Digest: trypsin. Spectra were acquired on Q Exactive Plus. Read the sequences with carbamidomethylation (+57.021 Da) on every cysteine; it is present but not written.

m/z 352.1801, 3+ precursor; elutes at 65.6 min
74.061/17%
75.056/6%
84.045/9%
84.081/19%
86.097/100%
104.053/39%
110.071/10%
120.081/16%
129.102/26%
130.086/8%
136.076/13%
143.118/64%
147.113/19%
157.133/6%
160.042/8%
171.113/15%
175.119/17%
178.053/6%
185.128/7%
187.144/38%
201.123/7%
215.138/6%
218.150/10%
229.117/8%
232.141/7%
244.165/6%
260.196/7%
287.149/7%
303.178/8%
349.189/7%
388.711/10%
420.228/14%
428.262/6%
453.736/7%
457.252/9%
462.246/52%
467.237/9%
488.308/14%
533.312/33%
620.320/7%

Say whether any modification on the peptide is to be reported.
None to report.

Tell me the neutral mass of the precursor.
(m/z − 1.00728) × 3 = 1053.518 Da.

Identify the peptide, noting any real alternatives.
MFRYPQGR [firm, 99%]

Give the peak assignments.
- 175.12: y(1)+
- 232.14: y(2)+
- 457.25: y(4)+
- 620.32: y(5)+
- 388.71: y(6)++
- 462.25: y(7)++
- 453.74: y(7)-NH3++
- 467.24: internal FRY
- 84.05: imm(Q-NH3)
- 104.05: imm(M)
- 120.08: imm(F)
- 136.08: imm(Y)

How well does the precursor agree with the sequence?
The theoretical value, m/z 352.1799, yields a relative error of +0.6 ppm.